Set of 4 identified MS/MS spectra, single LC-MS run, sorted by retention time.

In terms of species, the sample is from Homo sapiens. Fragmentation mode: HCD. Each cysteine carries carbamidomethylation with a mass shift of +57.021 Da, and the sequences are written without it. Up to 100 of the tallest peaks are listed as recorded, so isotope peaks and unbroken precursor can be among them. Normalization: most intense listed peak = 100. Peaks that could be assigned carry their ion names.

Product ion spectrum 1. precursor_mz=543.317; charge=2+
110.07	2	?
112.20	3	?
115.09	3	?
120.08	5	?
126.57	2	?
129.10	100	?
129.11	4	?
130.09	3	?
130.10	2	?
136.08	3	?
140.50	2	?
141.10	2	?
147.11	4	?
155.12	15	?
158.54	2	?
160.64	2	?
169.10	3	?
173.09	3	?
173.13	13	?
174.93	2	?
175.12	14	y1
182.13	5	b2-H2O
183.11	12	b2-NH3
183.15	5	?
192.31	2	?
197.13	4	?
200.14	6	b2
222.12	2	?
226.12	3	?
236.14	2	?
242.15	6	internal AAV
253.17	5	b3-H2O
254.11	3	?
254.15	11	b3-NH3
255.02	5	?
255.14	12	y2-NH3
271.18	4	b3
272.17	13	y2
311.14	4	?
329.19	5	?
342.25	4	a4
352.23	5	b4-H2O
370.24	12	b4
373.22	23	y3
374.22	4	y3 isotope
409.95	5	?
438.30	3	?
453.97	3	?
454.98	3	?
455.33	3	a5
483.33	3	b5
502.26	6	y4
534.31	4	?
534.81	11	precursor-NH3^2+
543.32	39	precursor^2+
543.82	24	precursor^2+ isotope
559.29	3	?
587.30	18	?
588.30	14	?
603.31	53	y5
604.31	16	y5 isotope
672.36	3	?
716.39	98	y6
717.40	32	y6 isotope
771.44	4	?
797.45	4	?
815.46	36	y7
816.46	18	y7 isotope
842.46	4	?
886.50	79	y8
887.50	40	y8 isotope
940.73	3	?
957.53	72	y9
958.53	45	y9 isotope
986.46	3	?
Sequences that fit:
- KAAVLTETPR, firm
Calculated mass: 1084.6241 Da | Explained intensity: 71% | From protein: Ubiquitin carboxyl-terminal hydrolase 38 (USP38, Q8NB14) | Residues: 568-577 | Observed mass: 1084.619 Da

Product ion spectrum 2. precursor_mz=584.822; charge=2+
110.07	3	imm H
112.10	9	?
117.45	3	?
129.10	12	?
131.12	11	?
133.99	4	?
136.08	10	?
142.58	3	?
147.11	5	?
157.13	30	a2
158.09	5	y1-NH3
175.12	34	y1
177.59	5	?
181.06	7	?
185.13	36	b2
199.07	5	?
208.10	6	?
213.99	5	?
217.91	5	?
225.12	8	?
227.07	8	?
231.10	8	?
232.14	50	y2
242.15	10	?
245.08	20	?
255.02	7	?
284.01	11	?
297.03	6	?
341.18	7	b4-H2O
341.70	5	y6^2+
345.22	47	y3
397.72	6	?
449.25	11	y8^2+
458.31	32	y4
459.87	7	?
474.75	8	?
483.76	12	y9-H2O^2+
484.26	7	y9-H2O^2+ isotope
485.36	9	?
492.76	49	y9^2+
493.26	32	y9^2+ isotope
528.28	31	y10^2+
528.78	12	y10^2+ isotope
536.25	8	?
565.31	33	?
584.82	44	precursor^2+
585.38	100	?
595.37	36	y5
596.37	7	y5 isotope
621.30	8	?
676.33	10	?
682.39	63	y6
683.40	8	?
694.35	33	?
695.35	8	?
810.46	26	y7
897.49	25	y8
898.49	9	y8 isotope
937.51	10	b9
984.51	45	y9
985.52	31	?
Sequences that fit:
- LASSQSHLLGR, firm
Calculated mass: 1167.6360 Da | Explained intensity: 61% | From protein: Ubiquitin carboxyl-terminal hydrolase 38 (USP38, Q8NB14) | Residues: 883-893 | Observed mass: 1167.629 Da

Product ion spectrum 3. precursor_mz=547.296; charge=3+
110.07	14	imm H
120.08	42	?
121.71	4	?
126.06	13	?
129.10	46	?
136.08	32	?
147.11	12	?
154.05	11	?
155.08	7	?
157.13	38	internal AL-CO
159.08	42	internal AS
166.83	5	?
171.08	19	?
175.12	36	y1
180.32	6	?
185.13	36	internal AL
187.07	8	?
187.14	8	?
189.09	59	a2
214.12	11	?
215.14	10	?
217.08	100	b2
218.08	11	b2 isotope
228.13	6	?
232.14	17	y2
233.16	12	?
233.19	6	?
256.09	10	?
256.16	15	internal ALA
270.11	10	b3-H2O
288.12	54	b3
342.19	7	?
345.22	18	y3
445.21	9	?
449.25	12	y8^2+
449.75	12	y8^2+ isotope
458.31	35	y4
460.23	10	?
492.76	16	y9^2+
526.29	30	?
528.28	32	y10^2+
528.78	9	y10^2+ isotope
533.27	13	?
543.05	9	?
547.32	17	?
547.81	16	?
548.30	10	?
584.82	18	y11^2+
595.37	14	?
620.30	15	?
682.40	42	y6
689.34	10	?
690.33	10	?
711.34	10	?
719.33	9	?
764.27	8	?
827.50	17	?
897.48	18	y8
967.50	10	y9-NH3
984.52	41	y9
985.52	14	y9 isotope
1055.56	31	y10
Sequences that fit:
- SEALALASSQSHLLGR, firm
Calculated mass: 1638.8689 Da | Explained intensity: 60% | From protein: Ubiquitin carboxyl-terminal hydrolase 38 (USP38, Q8NB14) | Residues: 878-893 | Observed mass: 1638.866 Da

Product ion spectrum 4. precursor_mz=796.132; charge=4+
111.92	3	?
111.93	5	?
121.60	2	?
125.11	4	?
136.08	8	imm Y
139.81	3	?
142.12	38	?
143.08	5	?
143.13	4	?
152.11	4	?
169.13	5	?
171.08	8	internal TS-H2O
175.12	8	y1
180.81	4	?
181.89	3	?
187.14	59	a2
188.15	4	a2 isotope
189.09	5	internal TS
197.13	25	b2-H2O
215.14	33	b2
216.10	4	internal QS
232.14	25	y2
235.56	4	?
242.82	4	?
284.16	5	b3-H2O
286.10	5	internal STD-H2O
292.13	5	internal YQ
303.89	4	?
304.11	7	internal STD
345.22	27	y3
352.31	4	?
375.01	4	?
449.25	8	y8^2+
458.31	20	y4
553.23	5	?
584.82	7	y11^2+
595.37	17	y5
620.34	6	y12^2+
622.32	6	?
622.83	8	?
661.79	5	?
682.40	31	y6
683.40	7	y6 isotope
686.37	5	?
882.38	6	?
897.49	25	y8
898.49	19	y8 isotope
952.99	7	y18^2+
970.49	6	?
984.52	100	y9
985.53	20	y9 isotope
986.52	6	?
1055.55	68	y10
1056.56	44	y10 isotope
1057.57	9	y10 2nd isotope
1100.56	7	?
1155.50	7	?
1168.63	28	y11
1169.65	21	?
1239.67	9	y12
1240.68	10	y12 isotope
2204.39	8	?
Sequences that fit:
- ITSTDSSYQMYHQSEALALASSQSHLLGR, good
Calculated mass: 3180.5146 Da | Explained intensity: 78% | From protein: Ubiquitin carboxyl-terminal hydrolase 38 (USP38, Q8NB14) | Residues: 865-893 | Observed mass: 3180.499 Da